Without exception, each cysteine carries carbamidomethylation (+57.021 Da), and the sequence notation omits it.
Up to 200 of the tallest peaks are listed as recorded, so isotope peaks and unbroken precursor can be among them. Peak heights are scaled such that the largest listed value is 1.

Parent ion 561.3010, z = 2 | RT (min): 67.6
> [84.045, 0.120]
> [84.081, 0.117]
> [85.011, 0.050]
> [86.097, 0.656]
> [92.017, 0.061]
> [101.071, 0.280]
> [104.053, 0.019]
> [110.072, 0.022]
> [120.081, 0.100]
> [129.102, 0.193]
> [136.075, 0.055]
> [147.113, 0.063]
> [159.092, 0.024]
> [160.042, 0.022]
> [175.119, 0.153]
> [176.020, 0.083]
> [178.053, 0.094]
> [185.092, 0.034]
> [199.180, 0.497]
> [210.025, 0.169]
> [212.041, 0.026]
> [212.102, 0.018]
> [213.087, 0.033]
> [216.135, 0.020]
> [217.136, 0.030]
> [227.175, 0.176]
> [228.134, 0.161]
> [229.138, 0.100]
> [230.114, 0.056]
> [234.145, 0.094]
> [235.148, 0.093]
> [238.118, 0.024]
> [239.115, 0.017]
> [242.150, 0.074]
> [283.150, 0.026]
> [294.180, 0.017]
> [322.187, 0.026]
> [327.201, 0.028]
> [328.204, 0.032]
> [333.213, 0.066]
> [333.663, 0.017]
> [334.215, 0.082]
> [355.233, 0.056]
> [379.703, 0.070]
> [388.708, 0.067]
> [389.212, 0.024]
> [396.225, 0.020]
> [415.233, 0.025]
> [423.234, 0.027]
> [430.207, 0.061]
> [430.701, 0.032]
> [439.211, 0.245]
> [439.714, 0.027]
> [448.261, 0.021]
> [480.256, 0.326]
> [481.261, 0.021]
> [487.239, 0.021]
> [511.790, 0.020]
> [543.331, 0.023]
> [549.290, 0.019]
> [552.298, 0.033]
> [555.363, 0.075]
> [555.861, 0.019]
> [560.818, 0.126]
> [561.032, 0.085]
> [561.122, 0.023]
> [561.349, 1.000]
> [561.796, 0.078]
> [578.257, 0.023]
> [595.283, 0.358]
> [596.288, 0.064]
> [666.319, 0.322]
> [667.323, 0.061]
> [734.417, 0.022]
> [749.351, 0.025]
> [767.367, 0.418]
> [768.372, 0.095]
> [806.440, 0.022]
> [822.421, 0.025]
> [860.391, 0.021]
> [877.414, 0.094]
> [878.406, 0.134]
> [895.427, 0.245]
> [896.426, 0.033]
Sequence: LLQTAN[Deamidated]GTFR
Estimated probability: 0.99
Calculated mass: 1120.5877 Da
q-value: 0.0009
Observed mass: 1120.587 Da
Assigned peaks: {"84.045": "imm. Q-NH3", "86.097": "imm. L/I", "101.071": "imm. Q", "120.081": "imm. F", "175.119": "y1", "199.180": "a2", "212.102": "QT-H2O internal", "227.175": "b2", "230.114": "QT internal", "242.150": "LQ internal", "322.187": "y2", "333.663": "y6^2", "355.233": "b3", "423.234": "y3", "439.211": "y8-H2O^2", "439.714": "y8-H2O^2+i", "480.256": "y4", "481.261": "y4+i", "552.298": "p-H2O^2", "578.257": "y5-NH3", "595.283": "y5", "596.288": "y5+i", "666.319": "y6", "667.323": "y6+i", "749.351": "y7-H2O", "767.367": "y7", "768.372": "y7+i", "877.414": "y8-H2O", "878.406": "y8-NH3", "895.427": "y8", "896.426": "y8+i"}

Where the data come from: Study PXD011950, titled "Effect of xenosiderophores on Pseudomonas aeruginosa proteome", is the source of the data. Species sampled: Pseudomonas aeruginosa PAO1. Sample conditions: strain: PAO1; material: cell lysate; medium: iron-starvation medium. Protease: trypsin. Instrument = Q Exactive.